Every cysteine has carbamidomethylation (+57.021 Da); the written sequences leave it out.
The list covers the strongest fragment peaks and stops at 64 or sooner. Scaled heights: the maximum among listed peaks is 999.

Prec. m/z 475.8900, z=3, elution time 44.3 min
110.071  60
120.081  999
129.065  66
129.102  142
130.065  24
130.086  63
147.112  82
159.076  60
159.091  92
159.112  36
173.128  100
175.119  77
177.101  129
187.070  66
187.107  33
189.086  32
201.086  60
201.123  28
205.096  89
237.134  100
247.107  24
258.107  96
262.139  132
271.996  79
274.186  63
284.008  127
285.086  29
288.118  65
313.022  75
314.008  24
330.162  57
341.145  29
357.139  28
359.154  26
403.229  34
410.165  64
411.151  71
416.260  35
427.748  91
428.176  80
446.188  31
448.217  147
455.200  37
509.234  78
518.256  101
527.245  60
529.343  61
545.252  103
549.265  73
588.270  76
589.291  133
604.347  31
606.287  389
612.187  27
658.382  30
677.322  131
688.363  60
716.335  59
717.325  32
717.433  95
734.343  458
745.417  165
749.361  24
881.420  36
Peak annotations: y1 at 147.11, y2 at 262.14, y3 at 448.22, y4 at 549.27, y5 at 606.29, y6 at 677.32, y7 at 734.34, y8 at 881.42, b2 at 187.11, b6 at 545.25, y1-H2O at 129.10, y1-NH3 at 130.09, y5-H2O at 588.27, y6-H2O^2 at 330.16, y7-H2O at 716.34, y7-NH3 at 717.33, b6-H2O at 527.25, a2 at 159.11, int. GA at 129.07, int. TG at 159.08, int. FG-CO at 177.10, int. GE at 187.07, int. ST at 189.09, int. EA at 201.09, int. FG at 205.10, int. GEA at 258.11, int. TGE at 288.12, int. TGEA at 359.15, Imm-F at 120.08, Imm-W at 159.09
Rank 1: VSTGEAFGAGTWDK
Assignment confidence: secure, 99%
Not ruled out: none found
Elemental formula: C63H92N16O22
Calculated monoisotopic mass: 1424.6572 Da
Precursor error: -6.3 ppm
Backbone bonds with an ion: 9 of 13
Protein match: Polyunsaturated fatty acid lipoxygenase ALOX15B (ALOX15B, O15296)
Location: 8-21
Taxon: Homo sapiens

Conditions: Sample species: Homo sapiens. The proteins had been digested by trypsin. These are HCD spectra.